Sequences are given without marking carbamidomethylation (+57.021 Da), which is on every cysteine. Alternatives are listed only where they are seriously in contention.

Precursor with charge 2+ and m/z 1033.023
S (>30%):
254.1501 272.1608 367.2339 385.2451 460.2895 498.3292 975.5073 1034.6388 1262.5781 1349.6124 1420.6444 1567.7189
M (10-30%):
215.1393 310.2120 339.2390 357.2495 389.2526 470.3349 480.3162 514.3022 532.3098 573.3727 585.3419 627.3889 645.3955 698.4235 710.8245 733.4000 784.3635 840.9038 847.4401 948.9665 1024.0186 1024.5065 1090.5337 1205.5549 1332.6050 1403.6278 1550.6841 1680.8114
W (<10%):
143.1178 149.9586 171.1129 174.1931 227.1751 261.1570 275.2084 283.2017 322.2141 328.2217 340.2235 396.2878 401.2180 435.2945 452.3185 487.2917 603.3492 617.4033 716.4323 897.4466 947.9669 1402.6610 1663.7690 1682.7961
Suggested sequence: GLTLLFASGDDGANCIANKK
Probability: 99%
Other possibilities: none
Modifications: only the fixed ones
Molecular formula: C88H145N25O30S
Calculated mass: 2064.0310 Da
Intensity explained: 82%
Cleavages seen: 16 of 19
Protein match: Tripeptidyl-peptidase 1 (NEMVEDRAFT_v1g242624, A7S3J9)
Taxon: Nematostella vectensis
Order not fixed by the main ion series: G1-L2, G12-A13
Ion assignments: 143.1178 a_2; 171.1129 b_2; 215.1393 int LT; 227.1751 int LL; 254.1501 b_3-H2O; 272.1608 b_3; 275.2084 y_2; 310.2120 int LTL-H2O; 328.2217 int LTL; 357.2495 a_4; 367.2339 b_4-H2O; 385.2451 b_4; 389.2526 y_3; 460.2895 y_4; 470.3349 a_5; 480.3162 b_5-H2O; 498.3292 b_5; 573.3727 y_5; 617.4033 a_6; 627.3889 b_6-H2O; 645.3955 b_6; 698.4235 b_7-H2O; 710.8245 y_14++; 716.4323 b_7; 733.4000 y_6; 784.3635 y_15++; 840.9038 y_16++; 847.4401 y_7; 897.4466 y_17++; 947.9669 y_18++; 975.5073 b_10; 1024.0186 p-H2O++; 1024.5065 p-NH3++; 1090.5337 b_11; 1205.5549 y_11; 1262.5781 y_12; 1332.6050 y_13-NH3; 1349.6124 y_13; 1402.6610 y_14-H2O; 1403.6278 y_14-NH3; 1420.6444 y_14; 1550.6841 y_15-NH3; 1567.7189 y_15; 1663.7690 y_16-NH3; 1680.8114 y_16

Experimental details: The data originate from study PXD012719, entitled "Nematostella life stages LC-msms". The origin of the sample is Nematostella vectensis. Digestion enzyme: trypsin. The spectra come from Q Exactive, and fragmentation was by HCD.